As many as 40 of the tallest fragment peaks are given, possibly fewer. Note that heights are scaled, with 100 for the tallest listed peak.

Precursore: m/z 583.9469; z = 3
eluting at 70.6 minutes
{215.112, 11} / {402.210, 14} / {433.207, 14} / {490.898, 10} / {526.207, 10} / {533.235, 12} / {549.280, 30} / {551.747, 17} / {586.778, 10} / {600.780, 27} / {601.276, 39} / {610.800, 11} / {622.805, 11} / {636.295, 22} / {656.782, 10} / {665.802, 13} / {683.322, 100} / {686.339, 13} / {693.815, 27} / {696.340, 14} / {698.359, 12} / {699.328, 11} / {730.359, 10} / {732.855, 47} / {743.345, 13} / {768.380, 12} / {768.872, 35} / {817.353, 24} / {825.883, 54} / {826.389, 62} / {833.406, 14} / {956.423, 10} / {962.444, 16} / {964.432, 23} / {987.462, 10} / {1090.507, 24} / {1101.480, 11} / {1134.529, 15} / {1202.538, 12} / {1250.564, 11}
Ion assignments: 402.210 -> y3, 549.280 -> y4, 696.340 -> y5, 833.406 -> y6, 962.444 -> y7, 1090.507 -> y8, 683.322 -> y10^2, 732.855 -> y11^2, 768.380 -> y12^2, 825.883 -> y13^2, 601.276 -> b10^2, 743.345 -> b12^2, 600.780 -> y9-18^2, 665.802 -> b11-18^2, 433.207 -> int DAVF, 533.235 -> int FQQE, 826.389 -> y13^2 M+1
First choice: VDAVFQQEHFFHVF (99%)
Chemical formula: C85H112N20O21
Calculated mass: 1748.8311 Da
Bond coverage: 11 of 13
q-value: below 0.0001
Neutral mass: 1748.819 Da
Termini: one end was not made by the enzyme
Stretches of unproven order: F5-Q6, V13-F14

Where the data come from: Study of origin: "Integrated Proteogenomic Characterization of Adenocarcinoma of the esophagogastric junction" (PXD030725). Organism of origin: Homo sapiens. The sample: material: esophagogastric junction tissue. Cleavage enzyme: trypsin. MS used: autoflex.